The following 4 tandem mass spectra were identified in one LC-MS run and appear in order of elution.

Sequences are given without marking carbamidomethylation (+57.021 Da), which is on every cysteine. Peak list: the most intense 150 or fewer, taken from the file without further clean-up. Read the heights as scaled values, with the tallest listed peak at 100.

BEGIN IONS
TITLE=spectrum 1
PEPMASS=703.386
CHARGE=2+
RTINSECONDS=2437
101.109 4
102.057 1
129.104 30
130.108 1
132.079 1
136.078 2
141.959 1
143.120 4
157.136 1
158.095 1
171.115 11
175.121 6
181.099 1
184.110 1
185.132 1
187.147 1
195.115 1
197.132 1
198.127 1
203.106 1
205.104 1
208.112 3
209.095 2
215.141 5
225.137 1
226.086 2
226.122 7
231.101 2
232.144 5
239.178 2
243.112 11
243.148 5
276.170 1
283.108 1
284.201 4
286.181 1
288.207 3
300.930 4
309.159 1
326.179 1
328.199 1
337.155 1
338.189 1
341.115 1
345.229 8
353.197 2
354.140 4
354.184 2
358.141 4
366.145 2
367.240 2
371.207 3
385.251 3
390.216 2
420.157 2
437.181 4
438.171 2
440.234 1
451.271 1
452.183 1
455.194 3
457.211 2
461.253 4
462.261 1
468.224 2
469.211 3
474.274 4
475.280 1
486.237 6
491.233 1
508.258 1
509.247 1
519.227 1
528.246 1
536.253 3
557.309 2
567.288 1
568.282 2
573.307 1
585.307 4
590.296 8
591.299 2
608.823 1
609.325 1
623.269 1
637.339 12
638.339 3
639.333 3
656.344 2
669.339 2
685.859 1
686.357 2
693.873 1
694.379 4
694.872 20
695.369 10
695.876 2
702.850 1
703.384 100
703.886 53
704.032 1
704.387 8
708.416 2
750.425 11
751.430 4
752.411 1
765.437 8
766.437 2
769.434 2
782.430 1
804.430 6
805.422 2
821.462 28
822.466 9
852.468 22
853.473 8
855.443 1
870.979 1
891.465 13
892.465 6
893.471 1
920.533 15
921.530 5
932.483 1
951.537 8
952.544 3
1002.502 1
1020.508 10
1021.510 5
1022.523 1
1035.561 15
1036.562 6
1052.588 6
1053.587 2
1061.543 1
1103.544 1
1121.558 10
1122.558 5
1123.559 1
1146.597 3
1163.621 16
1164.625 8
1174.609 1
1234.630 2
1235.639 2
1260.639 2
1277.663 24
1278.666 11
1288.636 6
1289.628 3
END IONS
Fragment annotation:
ion	m/z
y7	821.462
y11	1277.663
parent-NH3^2	694.872
y10	1163.621
y8	920.533
y9	1035.561
y5	637.339
y6	750.425
y11 isotope	1278.666
int NQ	243.112
parent-NH3^2 isotope	695.369
y7 isotope	822.466
y3	345.229
y10 isotope	1164.625
b2-NH3	226.122
y7-NH3	804.430
b4	486.237
y1	175.121
y9 isotope	1036.562
y8 isotope	921.530
b2	243.148
y2	232.144
a1	101.109
y4	474.274
b5	585.307
parent-H2O^2	694.379
int NQD	358.141
y6 isotope	751.430
y10-NH3	1146.597
b4-NH3	469.211
b3	371.207
y11^2	639.333
y5 isotope	638.339
b7	769.434
b5-NH3	568.282
b6	656.344
b3-NH3	354.184
b3-H2O	353.197
parent-NH3^2 2nd isotope	695.876
y11-NH3	1260.639
a5	557.309
int NQDV	457.211
b4-H2O	468.224
Imm-Y	136.078
y10-H2O^2	573.307
b9	1061.543
int AL-CO	157.136
y3-NH3	328.199
int AL	185.132
Imm-E	102.057
y1-NH3	158.095
b2-H2O	225.137
y4 isotope	475.280
b7-NH3	752.411
Interpretation: KNQDVALYEIGR
Certainty: firm
Also possible: none close
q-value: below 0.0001
Likely also present: VALTESTIEANTR (2+, m/z 702.88): b2 171.115, y2 276.170, b3 284.201, b4 385.251, y3 390.216, y4 461.253, y5 590.296, y6 703.384, y8 891.465, y9 1020.508, y10 1121.558

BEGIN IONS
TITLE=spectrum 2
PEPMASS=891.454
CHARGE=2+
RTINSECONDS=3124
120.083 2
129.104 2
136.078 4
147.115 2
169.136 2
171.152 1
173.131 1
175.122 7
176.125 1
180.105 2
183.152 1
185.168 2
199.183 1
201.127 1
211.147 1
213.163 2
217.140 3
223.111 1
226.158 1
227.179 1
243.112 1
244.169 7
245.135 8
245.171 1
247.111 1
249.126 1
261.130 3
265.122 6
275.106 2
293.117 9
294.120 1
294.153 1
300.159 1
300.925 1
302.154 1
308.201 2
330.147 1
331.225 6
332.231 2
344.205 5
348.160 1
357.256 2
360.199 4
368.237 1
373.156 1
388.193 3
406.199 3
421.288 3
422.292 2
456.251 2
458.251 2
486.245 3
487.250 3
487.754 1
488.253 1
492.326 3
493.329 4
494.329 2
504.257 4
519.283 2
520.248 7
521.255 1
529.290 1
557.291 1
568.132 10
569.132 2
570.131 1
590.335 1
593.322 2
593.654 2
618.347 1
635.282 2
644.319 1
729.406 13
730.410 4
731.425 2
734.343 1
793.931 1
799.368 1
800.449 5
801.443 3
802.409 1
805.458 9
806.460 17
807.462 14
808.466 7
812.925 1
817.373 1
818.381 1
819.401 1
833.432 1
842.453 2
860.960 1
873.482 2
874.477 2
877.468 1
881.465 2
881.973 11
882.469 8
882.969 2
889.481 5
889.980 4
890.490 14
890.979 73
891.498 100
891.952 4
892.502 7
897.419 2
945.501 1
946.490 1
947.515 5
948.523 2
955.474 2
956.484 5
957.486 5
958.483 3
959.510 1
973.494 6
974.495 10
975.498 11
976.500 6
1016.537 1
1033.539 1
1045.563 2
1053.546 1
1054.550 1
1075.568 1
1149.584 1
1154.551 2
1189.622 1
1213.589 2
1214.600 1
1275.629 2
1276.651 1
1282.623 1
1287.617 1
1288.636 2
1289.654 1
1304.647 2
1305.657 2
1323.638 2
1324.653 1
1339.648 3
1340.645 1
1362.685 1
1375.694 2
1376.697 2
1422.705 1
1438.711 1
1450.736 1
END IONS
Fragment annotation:
ion	m/z
b2	245.135
y4	520.248
b3	344.205
Imm-Y	136.078
y13	1339.648
a2	217.140
y1-H2O	129.104
y5	635.282
y1	147.115
y7	897.419
y4-CH4SO	456.251
y10	1154.551
y13 isotope	1340.645
y12	1282.623
y14	1438.711
y4 isotope	521.255
y6	734.343
y2	294.153
y9-CH4SO	1033.539
Interpretation: LMVVGGAGSLYVDPEM[+15.9949]K
Certainty: good
Also possible: none close
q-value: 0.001
Likely also present: EYIADNQFAPGSMLPK (2+, m/z 890.94): y2 244.169, b2 293.117, y3 357.256, y7 729.406, y8 800.449, y9 947.515, y11 1189.622, y12 1304.647, y13 1375.694

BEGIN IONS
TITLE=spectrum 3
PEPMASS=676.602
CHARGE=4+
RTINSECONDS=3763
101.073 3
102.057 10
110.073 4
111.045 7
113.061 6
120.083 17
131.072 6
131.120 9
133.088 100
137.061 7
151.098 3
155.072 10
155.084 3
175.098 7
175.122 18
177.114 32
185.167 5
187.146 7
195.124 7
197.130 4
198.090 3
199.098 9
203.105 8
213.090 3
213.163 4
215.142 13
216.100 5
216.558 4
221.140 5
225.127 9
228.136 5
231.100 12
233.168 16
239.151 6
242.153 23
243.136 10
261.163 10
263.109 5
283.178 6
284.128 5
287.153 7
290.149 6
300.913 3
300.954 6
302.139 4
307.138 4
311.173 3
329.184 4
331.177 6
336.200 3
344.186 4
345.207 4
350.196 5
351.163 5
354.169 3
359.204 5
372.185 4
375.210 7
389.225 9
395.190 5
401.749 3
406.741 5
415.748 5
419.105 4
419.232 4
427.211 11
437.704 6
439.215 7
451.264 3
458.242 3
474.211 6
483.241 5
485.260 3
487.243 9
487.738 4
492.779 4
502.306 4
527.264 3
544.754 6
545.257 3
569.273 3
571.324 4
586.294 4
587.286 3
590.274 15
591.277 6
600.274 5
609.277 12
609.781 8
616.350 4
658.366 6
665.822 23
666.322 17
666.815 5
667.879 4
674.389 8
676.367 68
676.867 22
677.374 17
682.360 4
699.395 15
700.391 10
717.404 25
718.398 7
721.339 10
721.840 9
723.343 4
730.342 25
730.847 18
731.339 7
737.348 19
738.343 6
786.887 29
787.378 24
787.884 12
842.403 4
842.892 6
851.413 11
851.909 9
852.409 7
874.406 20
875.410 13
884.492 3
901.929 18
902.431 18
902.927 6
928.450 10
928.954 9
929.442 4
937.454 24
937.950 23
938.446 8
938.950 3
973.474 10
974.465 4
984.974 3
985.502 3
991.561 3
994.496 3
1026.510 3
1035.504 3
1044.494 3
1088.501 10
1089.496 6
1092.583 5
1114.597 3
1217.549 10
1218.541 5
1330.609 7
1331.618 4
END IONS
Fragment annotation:
ion	m/z
y12^2	786.887
y11^2	730.342
b6	717.404
y15^2	937.454
b2	242.153
y10^2	665.822
y15^2 isotope	937.950
y6	874.406
y5	737.348
y14^2 isotope	902.431
y11^2 isotope	730.847
y1	175.122
y14^2	901.929
Imm-F	120.083
y10^2 isotope	666.322
int FL-CO	233.168
y4	590.274
b6-H2O	699.395
int TL	215.142
y6 isotope	875.410
y9^2	609.277
int TE	231.100
y13^2	851.413
y3	427.211
int FL	261.163
y7	973.474
y8	1088.501
Imm-E	102.057
int EL	243.136
y11-H2O^2	721.339
y9	1217.549
y15-H2O^2	928.450
y15-H2O^2 isotope	928.954
b3	389.225
y7^2	487.243
y11-H2O^2 isotope	721.840
y13^2 isotope	851.909
b2-NH3	225.127
y15^2 2nd isotope	938.446
int TE-CO	203.105
y9^2 isotope	609.781
int FLN	375.210
int TL-CO	187.146
y2-NH3^2	137.061
y13^2 2nd isotope	852.409
y8 isotope	1089.496
y13-NH3^2	842.892
y4 isotope	591.277
y6^2	437.704
y14^2 2nd isotope	902.927
y8^2	544.754
y2	290.149
y9-H2O^2	600.274
int ATE-H2O	284.128
int NT	216.100
int LN	228.136
int LNT	329.184
int TL-H2O	197.130
Imm-H	110.073
int ATE	302.139
b5	616.350
y13-H2O^2	842.403
int TEL	344.186
b4	502.306
int NT-H2O	198.090
Imm-Q	101.073
y15^2 3rd isotope	938.950
b10-NH3	1114.597
int LNT-H2O	311.173
b8-NH3	884.492
y16-H2O^2	984.974
y17-H2O^2	1035.504
int TE-H2O	213.090
y8^2 isotope	545.257
Interpretation: IQFLNTLATELELEDVHFYHDR
Certainty: firm
Also possible: none close
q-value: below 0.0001

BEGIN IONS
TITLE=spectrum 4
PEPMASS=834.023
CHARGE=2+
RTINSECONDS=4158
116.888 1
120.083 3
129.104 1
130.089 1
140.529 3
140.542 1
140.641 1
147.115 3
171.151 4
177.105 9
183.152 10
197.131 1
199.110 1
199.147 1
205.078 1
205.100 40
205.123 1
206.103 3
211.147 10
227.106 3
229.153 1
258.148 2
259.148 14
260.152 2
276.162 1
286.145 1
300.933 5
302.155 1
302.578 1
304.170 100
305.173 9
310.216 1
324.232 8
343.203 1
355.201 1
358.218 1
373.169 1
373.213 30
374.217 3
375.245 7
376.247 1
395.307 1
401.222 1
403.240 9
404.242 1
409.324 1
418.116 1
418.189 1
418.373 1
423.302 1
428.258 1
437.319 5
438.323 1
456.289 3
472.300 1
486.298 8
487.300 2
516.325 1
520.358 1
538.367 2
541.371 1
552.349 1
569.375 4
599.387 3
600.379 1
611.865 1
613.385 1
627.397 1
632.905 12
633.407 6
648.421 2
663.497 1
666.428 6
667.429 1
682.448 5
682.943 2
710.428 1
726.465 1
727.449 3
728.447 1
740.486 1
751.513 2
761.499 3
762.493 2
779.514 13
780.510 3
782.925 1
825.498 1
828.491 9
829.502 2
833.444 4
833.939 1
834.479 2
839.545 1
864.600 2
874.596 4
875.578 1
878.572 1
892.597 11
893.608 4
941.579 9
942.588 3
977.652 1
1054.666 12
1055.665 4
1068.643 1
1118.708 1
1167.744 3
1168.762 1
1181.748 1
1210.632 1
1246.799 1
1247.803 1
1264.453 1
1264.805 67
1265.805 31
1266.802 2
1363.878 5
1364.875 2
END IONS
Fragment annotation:
ion	m/z
b3	304.170
y11	1264.805
b2	205.100
y11 isotope	1265.805
y3	373.213
y9	1054.666
y11^2	632.905
int PI-CO	183.152
int PI	211.147
b4	403.240
b3 isotope	305.173
a2	177.105
y7	828.491
y8	941.579
y4	486.298
int PIL	324.232
a4	375.245
int PILLTQ	666.428
y11^2 isotope	633.407
int PILL	437.319
y12	1363.878
y9 isotope	1055.665
int VV-CO	171.151
y6	727.449
b2 isotope	206.103
y3 isotope	374.217
int LLTQ	456.289
int PE	227.106
y5	599.387
y8 isotope	942.588
y10	1167.744
y1	147.115
Imm-F	120.083
y2-H2O	258.148
int PILLT	538.367
y7 isotope	829.502
y11 2nd isotope	1266.802
y4 isotope	487.300
y12 isotope	1364.875
int PILLTQ isotope	667.429
int LTQ	343.203
b7	726.465
b4 isotope	404.242
int PE-CO	199.110
y3-H2O	355.201
b6	613.385
y6 isotope	728.447
y11-H2O isotope	1247.803
int PILL isotope	438.323
int VPI	310.216
a4 isotope	376.247
y11-H2O	1246.799
int VP	197.131
y2	276.162
int VV	199.147
int VPIL	423.302
y1-H2O	129.104
y1-NH3	130.089
b11	1181.748
b8	839.545
Interpretation: GFVVPILLTQLLPEK
Certainty: firm
Also possible: none close
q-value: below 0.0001

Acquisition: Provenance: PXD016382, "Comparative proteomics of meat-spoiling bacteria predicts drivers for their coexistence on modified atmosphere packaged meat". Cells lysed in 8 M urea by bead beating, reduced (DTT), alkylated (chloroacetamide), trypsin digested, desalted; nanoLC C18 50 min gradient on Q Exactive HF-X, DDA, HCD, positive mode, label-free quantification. Sample details: material: bacterial cells; medium: meat simulation medium; time: exponential growth phase. Proteins were subjected to digestion with trypsin. Acquisition details: instrument Q Exactive HF-X, fragmentation HCD.